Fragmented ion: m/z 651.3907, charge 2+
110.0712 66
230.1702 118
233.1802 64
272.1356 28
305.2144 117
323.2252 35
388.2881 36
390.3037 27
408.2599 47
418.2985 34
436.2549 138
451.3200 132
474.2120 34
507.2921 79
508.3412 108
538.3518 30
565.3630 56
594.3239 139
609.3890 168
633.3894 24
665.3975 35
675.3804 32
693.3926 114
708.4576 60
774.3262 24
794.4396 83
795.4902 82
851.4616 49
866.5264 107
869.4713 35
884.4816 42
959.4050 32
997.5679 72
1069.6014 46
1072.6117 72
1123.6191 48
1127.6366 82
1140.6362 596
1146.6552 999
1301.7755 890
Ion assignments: 451.32 = y(1), 508.34 = y(2), 609.39 = y(3), 708.46 = y(4), 795.49 = y(5), 866.53 = y(6), 436.25 = b(1), 507.29 = b(2), 594.32 = b(3), 693.39 = b(4), 794.44 = b(5), 851.46 = b(6), 675.38 = b(4)-H2O, 408.26 = a(1), 665.40 = a(4), 1301.78 = parent, 305.21 = cleaved tag
Candidate: (tmtpro)-MASVTGK(tmtpro)
Reliability: very strong, 99%
Also possible: n/a
Modifications: a TMTpro tag on the N-terminus and a TMTpro tag on K7
Molecular formula: C44[13C]14H102N10[15N]4O16S
Theoretical neutral mass: 1300.7670 Da
Precursor error: -0.1 ppm
Intensity explained: 48%
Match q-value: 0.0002
Source protein: Glycerol-3-phosphate dehydrogenase, mitochondrial (Gpd2, P35571)
Location: 511-517
Order not fixed by the main ion series: none

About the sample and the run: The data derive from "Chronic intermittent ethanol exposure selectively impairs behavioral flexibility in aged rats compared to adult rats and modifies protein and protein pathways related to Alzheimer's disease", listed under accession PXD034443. Material from Rattus norvegicus was analysed. Sample details: material: hippocampus; time: young adult (8 weeks old at start); tmt mix: ethanol gavage and water gavage rats; fraction: 14. The proteins underwent trypsin digestion. These spectra were measured on Q Exactive HF.